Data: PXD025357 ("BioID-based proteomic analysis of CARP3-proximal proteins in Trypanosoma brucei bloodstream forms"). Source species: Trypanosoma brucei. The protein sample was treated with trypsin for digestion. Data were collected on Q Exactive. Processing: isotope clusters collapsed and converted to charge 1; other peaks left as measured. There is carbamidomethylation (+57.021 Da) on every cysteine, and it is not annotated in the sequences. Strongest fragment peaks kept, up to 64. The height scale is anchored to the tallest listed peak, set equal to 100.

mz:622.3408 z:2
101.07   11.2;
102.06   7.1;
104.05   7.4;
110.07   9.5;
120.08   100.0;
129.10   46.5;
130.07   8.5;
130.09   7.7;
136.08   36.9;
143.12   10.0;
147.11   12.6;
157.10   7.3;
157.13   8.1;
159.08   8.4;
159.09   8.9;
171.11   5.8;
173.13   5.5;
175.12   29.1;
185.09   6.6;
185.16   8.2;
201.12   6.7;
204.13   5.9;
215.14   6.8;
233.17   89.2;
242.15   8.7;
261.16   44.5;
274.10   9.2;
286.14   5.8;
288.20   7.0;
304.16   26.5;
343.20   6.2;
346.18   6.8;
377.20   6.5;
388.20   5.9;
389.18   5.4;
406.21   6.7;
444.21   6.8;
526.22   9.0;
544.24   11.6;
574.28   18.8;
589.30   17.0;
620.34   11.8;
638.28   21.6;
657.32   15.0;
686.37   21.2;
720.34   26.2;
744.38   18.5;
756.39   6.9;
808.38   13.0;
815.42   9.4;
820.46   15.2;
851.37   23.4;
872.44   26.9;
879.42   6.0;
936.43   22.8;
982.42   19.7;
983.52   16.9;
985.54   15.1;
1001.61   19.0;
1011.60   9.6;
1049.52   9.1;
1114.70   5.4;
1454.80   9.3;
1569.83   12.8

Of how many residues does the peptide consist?
The peptide is 10 residues long.

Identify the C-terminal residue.
K (lysine).

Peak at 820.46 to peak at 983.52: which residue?
Difference 163.06, in line with tyrosine (Y) (residue mass 163.06).

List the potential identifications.
FIYSITIQMK (very high, 99%)

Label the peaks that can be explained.
147.11 (y(1)), 406.21 (y(3)), 620.34 (y(5)), 820.46 (y(7)), 983.52 (y(8)), 261.16 (b(2)), 129.10 (y(1)-H2O), 130.09 (y(1)-NH3), 388.20 (y(3)-H2O), 389.18 (y(3)-NH3), 233.17 (a(2)), 343.20 (internal-TIQ), 101.07 (imm Q), 104.05 (imm M), 120.08 (imm F), 136.08 (imm Y)

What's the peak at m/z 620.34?
What appears at m/z 620.34 is y(5), namely the last 5 residues (TIQMK), charge 1+.